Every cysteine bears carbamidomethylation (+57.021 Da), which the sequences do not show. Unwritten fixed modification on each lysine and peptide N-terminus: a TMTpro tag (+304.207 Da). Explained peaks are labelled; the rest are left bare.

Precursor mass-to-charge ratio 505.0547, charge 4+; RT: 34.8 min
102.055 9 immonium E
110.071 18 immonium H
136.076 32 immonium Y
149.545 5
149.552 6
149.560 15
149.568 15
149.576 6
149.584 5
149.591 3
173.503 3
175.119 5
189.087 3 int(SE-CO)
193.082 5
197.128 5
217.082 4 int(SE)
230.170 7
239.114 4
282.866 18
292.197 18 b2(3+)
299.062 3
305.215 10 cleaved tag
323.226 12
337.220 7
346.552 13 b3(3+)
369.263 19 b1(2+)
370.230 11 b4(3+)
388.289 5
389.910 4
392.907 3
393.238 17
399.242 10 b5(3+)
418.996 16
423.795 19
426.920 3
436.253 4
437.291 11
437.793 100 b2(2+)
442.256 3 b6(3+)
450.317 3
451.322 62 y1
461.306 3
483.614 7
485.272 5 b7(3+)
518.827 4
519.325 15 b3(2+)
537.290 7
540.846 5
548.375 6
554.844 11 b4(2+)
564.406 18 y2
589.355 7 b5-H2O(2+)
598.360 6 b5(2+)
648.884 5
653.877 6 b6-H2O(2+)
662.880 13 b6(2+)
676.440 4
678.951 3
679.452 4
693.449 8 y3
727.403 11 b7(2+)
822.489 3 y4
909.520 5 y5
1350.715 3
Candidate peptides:
- KHYASEEIK (confidence 99%)
Modifications: only the fixed ones
Elemental formula: C73[13C]21H152N16[15N]6O25
Calculated mass: 2016.1826 Da
Precursor mass error: +3.5 ppm
Cleavages seen: 8 of 8
From protein: Spectrin beta chain, non-erythrocytic 1 (Sptbn1, Q62261)
Protein positions: 1981-1989
Organism: Mus musculus
Measured neutral mass: 2016.190 Da

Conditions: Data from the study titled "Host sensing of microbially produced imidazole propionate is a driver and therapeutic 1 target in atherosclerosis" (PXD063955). Sample from Mus musculus. Digestion protease: trypsin. Fragment spectra were generated by HCD and measured on Orbitrap Fusion.